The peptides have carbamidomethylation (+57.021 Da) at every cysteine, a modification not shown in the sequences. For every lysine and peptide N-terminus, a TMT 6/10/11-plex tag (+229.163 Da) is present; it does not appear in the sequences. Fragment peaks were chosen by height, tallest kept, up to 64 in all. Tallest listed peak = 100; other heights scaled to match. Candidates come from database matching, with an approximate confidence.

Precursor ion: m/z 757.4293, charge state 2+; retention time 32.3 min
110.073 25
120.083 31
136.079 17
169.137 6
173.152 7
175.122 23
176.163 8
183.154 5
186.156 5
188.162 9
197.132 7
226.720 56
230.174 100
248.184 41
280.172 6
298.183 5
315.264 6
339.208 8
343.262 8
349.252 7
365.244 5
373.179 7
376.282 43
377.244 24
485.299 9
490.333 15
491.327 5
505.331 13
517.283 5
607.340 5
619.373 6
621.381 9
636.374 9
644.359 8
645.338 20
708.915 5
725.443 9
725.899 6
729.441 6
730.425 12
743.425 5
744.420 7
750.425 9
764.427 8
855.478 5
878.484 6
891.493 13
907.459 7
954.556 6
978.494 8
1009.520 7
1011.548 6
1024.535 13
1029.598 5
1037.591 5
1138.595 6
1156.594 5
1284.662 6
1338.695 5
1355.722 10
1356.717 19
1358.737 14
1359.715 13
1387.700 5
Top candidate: FLMEQMEK
P(correct): 0.99
Error: +23.4 ppm; Explained intensity: 38%; Cleavages seen: 7 of 7; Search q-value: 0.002; Order taken from the database: none
Ions assigned: imm. F 120.083 | tag ion 230.174 | a1 349.252 | y1 376.282 | b1 377.244 | b2 490.333 | y2 505.331 | b3 621.381 | y3 636.374 | b4 750.425 | y4 764.427 | b5 878.484 | b6 1009.520 | y6 1024.535 | b7 1138.595

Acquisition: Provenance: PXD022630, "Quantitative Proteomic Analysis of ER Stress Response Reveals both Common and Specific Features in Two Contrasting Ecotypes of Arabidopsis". Source species: Arabidopsis thaliana. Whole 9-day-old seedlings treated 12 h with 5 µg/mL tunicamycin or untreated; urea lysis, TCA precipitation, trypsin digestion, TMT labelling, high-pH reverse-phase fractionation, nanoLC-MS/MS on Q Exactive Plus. Experimental condition: material: whole seedlings. For digestion, trypsin was used. Fragment ions were generated by HCD.